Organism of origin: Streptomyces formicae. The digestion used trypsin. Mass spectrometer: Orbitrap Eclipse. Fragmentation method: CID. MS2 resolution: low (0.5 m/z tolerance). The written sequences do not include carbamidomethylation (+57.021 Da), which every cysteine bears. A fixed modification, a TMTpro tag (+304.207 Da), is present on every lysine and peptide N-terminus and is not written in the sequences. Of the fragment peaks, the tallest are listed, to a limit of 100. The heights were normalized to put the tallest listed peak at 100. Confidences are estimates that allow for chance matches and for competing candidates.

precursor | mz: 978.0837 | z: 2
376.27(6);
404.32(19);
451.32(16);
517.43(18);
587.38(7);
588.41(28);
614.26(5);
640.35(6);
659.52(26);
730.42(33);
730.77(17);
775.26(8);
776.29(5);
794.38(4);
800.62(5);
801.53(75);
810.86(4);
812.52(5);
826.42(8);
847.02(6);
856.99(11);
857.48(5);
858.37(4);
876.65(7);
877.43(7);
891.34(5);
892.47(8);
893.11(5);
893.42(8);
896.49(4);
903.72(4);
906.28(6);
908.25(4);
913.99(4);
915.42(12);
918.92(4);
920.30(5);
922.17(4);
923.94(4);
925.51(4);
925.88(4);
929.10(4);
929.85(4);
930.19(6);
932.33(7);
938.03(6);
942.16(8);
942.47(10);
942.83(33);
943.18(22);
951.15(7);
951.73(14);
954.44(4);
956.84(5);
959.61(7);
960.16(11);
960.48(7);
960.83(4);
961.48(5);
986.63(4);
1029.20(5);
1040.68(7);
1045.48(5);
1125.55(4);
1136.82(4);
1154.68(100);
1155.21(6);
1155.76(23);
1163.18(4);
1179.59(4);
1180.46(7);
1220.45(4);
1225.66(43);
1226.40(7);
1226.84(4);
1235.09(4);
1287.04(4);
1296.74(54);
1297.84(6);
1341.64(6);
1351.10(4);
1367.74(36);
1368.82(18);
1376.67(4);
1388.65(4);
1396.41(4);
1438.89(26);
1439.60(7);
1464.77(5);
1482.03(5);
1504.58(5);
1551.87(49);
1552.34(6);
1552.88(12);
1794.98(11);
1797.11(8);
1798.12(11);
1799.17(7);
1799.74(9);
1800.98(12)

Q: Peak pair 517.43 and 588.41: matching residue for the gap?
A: The peaks are 70.98 apart, matching alanine (A) with residue mass 71.04.

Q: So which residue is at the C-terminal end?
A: Arginine [R].

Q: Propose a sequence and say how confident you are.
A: VLAAAAPAAGAAELVISR (secure)

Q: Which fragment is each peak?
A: 376.27 a1 | 404.32 b1 | 517.43 b2 | 587.38 y5 | 588.41 b3 | 659.52 b4 | 730.42 b5 | 801.53 b6 | 915.42 y9 | 951.73 b8-18 | 986.63 y10 | 1040.68 b9 | 1154.68 y12 | 1225.66 y13 | 1296.74 y14 | 1297.84 y14 13C | 1367.74 y15 | 1368.82 b13 | 1438.89 y16 | 1551.87 y17

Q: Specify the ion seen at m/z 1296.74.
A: m/z 1296.74 is identified as y14, representing the last 14 residues (AAPAAGAAELVISR), charge 1+.

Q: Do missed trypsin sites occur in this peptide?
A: It has none.

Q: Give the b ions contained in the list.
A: b1, b2, b3, b4, b5, b6, b9 and b13.